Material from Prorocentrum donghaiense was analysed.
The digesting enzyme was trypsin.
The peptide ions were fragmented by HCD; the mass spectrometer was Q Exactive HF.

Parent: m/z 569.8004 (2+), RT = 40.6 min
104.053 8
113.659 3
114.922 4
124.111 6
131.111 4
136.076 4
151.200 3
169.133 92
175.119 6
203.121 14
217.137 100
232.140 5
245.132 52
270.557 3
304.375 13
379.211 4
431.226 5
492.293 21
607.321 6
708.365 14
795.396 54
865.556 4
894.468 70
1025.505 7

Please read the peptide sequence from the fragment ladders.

With a charge of 2+, the precursor at m/z 569.8004 amounts to 1137.586 Da as a neutral molecule.

Here is the y series, read from the C-terminus and starting from water plus a proton (19.018):
y1 175.119: +156.101 = R
y2 232.140: +57.021 = G
y3 379.211: +147.071 = F
y4 492.293: +113.082 = L/I
y5 607.321: +115.028 = D
y6 708.365: +101.044 = T
y7 795.396: +87.031 = S
y8 894.468: +99.072 = V
y9 1025.505: +131.037 = M
Delta mass, final y ion to intact peptide (MH+): 113.09 = L/I

In the b series, reading runs from the N-terminus and begins at a proton (1.007):
b2 245.132: +244.125 = possibly F + P, or L/I + M (order not shown)
b ion 431.226: +186.094 = possibly W, or S + V (order not shown)

Answer: the peptide is IMVSTDLFGR, with calculated mass 1137.585 Da. The steps do not tell L from I, so the letters chosen there are not shown by the ladders.

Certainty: very high, 99%
Peak assignments: Imm-M at 104.053, y1 at 175.119, a2 at 217.137, y2 at 232.140, b2 at 245.132, y3 at 379.211, b4 at 431.226, y4 at 492.293, y5 at 607.321, y6 at 708.365, y7 at 795.396, y8 at 894.468, y9 at 1025.505